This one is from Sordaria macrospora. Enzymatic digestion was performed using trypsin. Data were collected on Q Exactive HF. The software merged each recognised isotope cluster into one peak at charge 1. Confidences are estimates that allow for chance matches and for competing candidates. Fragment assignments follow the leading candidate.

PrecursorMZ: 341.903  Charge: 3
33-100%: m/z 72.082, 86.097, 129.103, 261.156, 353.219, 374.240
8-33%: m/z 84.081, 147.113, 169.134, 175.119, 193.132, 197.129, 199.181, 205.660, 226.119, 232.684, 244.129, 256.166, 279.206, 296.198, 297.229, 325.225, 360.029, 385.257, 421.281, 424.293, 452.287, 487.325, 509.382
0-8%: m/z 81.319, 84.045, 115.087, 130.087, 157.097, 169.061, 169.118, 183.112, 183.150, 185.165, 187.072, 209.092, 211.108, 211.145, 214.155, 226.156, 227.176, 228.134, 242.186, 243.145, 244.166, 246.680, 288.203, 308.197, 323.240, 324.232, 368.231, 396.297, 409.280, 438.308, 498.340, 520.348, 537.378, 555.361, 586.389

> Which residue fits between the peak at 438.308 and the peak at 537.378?
They sit 99.070 apart, and that matches valine (V) (residue mass 99.068).

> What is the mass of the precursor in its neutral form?
Applying (m/z − 1.00728) × 3 yields 1022.687 Da.

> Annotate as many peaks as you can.
147.113 is y1 +K, 261.156 is y2 +N, 374.240 is y3 +I, 487.325 is y4 +I, 244.166 is y4++, 586.389 is y5 +V, 242.186 is b2 +IK, 438.308 is b4 +PV, 537.378 is b5 +V, 129.103 is y1-H2O, 130.087 is y1-NH3, 243.145 is y2-H2O, 244.129 is y2-NH3, 421.281 is b4-NH3, 211.145 is b4-NH3++, 520.348 is b5-NH3, 509.382 is a5, 169.134 is PV-CO internal, 197.129 is PV internal, 199.181 is II-CO internal, 226.156 is KP internal, 227.176 is II internal, 228.134 is IN internal, 296.198 is PVV internal, 325.225 is KPV internal, 409.280 is PVVI internal, 424.293 is KPVV internal, 72.082 is imm. V, 84.081 is imm. K-NH3, 86.097 is imm. L/I

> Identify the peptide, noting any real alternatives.
IKPVVIINK, almost certain, 99%

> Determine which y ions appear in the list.
y1, y2, y3, y4 and y5.

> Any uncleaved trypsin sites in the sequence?
Count: 0.

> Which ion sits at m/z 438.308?
mz=438.308; ion=b4; description=the first 4 residues (IKPV), charge 1+

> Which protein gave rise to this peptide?
Elongation factor 2 (SMACR_00852, A0A8S9A7J5), residues 153 to 161.